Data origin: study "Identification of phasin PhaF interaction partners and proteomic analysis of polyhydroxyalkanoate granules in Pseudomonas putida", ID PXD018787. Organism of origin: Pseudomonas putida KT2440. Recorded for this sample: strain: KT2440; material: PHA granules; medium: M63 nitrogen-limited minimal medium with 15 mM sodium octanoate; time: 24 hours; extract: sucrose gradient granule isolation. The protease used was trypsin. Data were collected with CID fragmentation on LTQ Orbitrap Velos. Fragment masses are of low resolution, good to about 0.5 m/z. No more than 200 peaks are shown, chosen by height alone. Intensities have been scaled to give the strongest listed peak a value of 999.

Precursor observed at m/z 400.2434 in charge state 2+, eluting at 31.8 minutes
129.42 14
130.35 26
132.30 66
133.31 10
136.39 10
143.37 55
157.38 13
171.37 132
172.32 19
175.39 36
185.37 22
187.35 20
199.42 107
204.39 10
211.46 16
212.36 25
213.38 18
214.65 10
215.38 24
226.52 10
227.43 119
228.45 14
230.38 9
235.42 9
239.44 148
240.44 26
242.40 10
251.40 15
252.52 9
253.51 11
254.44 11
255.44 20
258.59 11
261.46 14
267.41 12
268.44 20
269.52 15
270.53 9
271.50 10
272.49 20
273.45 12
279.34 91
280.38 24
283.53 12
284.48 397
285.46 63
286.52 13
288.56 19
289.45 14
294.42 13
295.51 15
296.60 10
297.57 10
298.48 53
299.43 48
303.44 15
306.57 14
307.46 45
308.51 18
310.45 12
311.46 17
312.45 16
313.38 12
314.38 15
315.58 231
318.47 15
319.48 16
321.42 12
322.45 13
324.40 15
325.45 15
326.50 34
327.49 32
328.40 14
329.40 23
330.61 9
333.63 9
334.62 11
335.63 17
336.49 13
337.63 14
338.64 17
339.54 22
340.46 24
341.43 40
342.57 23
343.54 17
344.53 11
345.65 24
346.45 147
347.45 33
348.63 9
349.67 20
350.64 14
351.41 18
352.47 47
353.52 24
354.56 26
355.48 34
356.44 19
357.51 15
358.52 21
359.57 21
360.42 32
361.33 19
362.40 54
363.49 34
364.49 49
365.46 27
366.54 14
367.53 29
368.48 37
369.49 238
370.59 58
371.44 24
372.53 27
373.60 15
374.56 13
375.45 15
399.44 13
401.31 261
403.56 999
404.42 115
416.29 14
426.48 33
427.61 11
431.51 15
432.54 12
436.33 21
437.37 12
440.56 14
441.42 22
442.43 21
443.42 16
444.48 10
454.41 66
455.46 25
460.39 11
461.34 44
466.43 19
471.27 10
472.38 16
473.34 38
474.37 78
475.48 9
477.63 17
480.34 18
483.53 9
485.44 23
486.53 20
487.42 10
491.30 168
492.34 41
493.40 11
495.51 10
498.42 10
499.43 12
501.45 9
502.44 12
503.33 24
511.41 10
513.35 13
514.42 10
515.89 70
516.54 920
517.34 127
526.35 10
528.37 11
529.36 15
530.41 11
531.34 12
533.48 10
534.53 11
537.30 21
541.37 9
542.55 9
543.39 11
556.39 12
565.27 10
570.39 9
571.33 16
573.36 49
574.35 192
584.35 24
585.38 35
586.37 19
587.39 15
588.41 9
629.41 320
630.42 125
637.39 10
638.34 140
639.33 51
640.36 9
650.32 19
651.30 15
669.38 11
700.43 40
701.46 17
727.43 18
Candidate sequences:
1. VAILGGNR, very likely, 90%
PTMs: none
Chemical formula: C34H62N12O10
Monoisotopic mass: 798.4712 Da
Error: +1.3 ppm
Cleavages seen: 5 of 7
Taxon: Pseudomonas putida
Residues whose order the peaks leave open: V1-A2, G6-N7
Matched peaks: a2 (143.37); b2 (171.37); y1 (175.39); b3 (284.48); y6(2+) (315.58); y3 (346.45); a4 (369.49); y4 (403.56); y4+i (404.42); y5 (516.54); y6 (629.41); y6+i (630.42)